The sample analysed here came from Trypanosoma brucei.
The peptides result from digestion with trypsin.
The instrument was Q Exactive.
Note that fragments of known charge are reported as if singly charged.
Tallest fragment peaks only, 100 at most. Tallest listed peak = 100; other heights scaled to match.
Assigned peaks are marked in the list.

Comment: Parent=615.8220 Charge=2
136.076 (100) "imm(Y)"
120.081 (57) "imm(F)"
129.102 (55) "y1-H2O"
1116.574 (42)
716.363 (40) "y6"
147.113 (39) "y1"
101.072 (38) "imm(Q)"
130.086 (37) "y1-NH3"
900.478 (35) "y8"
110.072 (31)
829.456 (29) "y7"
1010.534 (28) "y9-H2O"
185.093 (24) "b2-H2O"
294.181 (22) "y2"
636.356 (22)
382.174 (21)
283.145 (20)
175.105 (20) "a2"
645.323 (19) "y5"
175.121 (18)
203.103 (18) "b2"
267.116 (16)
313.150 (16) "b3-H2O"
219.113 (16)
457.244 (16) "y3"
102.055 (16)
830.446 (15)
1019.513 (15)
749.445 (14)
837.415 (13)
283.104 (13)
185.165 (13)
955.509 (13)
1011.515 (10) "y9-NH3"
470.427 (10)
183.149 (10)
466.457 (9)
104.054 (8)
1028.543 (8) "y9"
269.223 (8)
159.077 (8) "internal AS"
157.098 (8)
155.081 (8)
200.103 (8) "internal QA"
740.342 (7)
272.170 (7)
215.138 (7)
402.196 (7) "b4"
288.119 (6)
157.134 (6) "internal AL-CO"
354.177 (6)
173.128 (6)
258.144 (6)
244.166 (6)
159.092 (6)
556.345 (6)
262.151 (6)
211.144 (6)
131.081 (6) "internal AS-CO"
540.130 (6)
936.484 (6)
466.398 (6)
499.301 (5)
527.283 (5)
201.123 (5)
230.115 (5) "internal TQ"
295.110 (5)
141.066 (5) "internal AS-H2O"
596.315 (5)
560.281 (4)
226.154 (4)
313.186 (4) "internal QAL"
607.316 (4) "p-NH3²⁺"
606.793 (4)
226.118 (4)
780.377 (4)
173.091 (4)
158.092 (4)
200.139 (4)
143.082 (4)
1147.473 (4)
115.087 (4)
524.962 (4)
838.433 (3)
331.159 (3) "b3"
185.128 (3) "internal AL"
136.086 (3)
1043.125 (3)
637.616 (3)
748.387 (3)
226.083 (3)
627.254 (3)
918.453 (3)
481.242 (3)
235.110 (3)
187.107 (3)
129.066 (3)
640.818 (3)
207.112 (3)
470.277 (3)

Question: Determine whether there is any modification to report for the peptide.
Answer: No, none to report.

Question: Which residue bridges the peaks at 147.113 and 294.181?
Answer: With a residue mass of 147.068, phenylalanine (F) matches the gap of 147.068.

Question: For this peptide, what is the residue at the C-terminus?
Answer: Lysine, i.e. K.

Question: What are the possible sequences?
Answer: TTQALASTYFK
Estimated probability: 99%

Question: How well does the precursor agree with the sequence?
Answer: The theoretical value, m/z 615.8219, yields a relative error of +0.2 ppm.